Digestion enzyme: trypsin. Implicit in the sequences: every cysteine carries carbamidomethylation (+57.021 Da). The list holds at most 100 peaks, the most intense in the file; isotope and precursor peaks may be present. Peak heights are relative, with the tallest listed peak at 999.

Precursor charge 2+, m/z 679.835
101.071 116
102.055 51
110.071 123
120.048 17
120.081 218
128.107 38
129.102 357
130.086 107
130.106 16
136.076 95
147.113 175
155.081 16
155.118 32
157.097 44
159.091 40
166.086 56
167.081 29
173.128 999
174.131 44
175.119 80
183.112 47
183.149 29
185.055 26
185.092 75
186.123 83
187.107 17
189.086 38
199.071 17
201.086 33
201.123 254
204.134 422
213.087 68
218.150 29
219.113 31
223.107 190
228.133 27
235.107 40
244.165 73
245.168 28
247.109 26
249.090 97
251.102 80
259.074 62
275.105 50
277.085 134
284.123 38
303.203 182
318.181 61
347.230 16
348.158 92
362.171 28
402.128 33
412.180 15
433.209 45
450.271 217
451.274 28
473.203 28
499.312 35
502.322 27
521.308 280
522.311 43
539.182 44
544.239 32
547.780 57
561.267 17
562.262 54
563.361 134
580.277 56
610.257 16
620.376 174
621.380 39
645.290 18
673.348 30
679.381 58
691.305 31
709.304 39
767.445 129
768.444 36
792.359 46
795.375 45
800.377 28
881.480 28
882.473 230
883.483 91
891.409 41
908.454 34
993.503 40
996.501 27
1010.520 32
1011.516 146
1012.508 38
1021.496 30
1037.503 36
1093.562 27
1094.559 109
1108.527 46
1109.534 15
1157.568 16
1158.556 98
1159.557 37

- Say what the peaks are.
  * 147.113 = y1 +K
* 204.134 = y2 +G
* 303.203 = y3 +V
* 450.271 = y4 +F
* 521.308 = y5 +A
* 620.376 = y6 +V
* 767.445 = y7 +F
* 882.473 = y8 +N[Deamidated]
* 1011.516 = y9 +E
* 1158.556 = y10 +M[Oxidation]
* 201.123 = b2 +TV
* 348.158 = b3 +M[Oxidation]
* 129.102 = y1-18
* 130.086 = y1-17
* 186.123 = y2-18
* 187.107 = y2-17
* 993.503 = y9-18
* 183.112 = b2-18
* 173.128 = a2
* 157.097 = int VG
* 219.113 = int AF
* 247.109 = int VM[Oxidation]
* 249.090 = int M[Oxidation]E-28
* 259.074 = int M[Oxidation]E-18
* 277.085 = int M[Oxidation]E
* 318.181 = int FVA
* 362.171 = int N[Deamidated]FV
* 433.209 = int N[Deamidated]FVA
* 539.182 = int M[Oxidation]EN[Deamidated]F
* 102.055 = imm. E
* 120.081 = imm. F
* 130.106 = y1-18 isotope
* 174.131 = a2 isotope
* 451.274 = y4 isotope
* 522.311 = y5 isotope
* 621.380 = y6 isotope
* 768.444 = y7 isotope
* 883.483 = y8 isotope
* 1159.557 = y10 isotope

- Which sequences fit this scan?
  TVM[Oxidation]EN[Deamidated]FVAFVGK
Chance of being right: 0.99

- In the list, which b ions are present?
  b2 and b3.

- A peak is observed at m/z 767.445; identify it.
  mz=767.445; ion=y7; description=the last 7 residues (FVAFVGK), charge 1+

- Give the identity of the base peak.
  That peak, m/z 173.128, is a2: the first 2 residues (TV), charge 1+, minus CO.